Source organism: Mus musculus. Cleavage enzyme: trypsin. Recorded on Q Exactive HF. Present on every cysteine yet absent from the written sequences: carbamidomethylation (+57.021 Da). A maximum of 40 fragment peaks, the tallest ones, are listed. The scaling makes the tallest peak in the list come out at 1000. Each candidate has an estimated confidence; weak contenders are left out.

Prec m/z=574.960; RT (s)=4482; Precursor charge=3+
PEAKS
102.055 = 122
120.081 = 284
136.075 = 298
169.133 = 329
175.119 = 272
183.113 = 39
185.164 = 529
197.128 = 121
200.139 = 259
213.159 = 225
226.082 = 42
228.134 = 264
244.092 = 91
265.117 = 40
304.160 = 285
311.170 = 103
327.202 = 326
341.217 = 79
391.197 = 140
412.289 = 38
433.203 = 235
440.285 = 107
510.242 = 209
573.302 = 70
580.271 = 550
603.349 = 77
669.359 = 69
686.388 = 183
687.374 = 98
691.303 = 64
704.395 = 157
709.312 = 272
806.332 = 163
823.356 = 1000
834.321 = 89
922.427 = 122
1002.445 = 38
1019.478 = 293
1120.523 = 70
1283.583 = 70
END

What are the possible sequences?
{"VLNLYTPVNEFEER": "99%"}

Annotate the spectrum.
175.119 = y1 | 304.160 = y2 | 433.203 = y3 | 580.271 = y4 | 709.312 = y5 | 823.356 = y6 | 922.427 = y7 | 1019.478 = y8 | 510.242 = y8^2 | 1120.523 = y9 | 1283.583 = y10 | 213.159 = b2 | 327.202 = b3 | 440.285 = b4 | 603.349 = b5 | 704.395 = b6 | 691.303 = y5-H2O | 806.332 = y6-NH3 | 1002.445 = y8-NH3 | 686.388 = b6-H2O | 687.374 = b6-NH3 | 185.164 = a2 | 412.289 = a4 | 169.133 = int. PV-CO | 197.128 = int. PV | 200.139 = int. LN-CO | 226.082 = int. NE-H2O | 228.134 = int. LN | 244.092 = int. NE | 265.117 = int. YT | 311.170 = int. PVN | 341.217 = int. LNL | 391.197 = int. NLY | 102.055 = imm. E | 120.081 = imm. F | 136.075 = imm. Y

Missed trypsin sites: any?
No, none.

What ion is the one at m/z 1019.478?
mz=1019.478; ion=y8; description=the last 8 residues (PVNEFEER), charge 1+

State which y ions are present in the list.
y1, y2, y3, y4, y5, y6, y7, y8, y9 and y10.

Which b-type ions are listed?
b2, b3, b4, b5 and b6.